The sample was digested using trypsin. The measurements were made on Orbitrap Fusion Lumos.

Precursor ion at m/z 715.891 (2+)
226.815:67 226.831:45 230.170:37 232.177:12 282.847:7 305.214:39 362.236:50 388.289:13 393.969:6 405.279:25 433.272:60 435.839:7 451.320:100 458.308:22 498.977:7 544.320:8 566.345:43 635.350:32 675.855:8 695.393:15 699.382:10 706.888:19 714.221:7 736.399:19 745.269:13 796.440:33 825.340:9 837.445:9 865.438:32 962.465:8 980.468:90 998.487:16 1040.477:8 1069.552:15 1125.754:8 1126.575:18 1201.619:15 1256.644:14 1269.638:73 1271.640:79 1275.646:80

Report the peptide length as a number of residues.
Its length is 7 residues.

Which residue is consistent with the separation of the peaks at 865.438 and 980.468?
The spacing of 115.030 matches aspartate (D), whose residue mass is 115.027.

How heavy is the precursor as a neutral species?
It comes to 1429.767 Da, via (m/z − 1.00728) × 2.

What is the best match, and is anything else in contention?
[TMTpro]-GAW[Oxidation]TEDK[TMTpro] (confidence 90%)

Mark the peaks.
m/z 451.320: y1
m/z 566.345: y2
m/z 695.393: y3
m/z 796.440: y4
m/z 1069.552: y6
m/z 362.236: b1
m/z 433.272: b2
m/z 635.350: b3
m/z 736.399: b4
m/z 865.438: b5
m/z 980.468: b6
m/z 962.465: b6-H2O
m/z 405.279: a2
m/z 837.445: a5
m/z 706.888: parent-H2O++
m/z 305.214: cleaved tag

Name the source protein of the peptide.
Porin (Bd0459, Q6MQK7), residues 195 to 201.

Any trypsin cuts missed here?
None.